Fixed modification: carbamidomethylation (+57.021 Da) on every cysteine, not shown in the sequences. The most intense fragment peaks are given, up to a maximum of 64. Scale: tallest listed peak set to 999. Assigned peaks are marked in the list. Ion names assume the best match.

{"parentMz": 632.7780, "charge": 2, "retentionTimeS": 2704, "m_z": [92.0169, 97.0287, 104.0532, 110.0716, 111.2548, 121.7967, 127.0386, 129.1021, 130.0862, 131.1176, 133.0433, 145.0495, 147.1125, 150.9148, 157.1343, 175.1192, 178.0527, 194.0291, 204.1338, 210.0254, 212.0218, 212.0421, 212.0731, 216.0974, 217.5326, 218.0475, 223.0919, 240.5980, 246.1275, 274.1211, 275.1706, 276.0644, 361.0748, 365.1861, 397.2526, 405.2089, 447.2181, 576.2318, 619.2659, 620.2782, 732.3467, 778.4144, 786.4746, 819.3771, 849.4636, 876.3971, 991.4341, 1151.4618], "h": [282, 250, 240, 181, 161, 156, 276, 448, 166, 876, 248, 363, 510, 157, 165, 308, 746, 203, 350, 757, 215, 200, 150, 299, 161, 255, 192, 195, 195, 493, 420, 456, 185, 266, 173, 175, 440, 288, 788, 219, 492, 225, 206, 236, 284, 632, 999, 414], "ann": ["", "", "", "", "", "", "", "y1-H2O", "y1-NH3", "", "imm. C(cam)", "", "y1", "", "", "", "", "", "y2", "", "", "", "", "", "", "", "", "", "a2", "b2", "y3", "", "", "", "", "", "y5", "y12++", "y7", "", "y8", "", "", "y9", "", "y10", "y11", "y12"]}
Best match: ICDGSLGDGDAGK [near certain]
Modified residues: only the fixed ones
Molecular formula: C49H81N15O22S
Calculated mass: 1263.5401 Da
Error: +1.0 ppm
Share of listed intensity explained: 44%
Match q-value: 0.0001
Measured neutral mass: 1263.541 Da
Stretches of unproven order: G7-D8, G9-D10

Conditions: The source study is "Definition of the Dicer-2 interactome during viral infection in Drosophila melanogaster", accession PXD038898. The sample was taken from Drosophila melanogaster. Conditions of this sample: material: whole adult flies; extract: anti-GFP immunoprecipitate. Proteolytic enzyme: trypsin. Recorded on Q Exactive.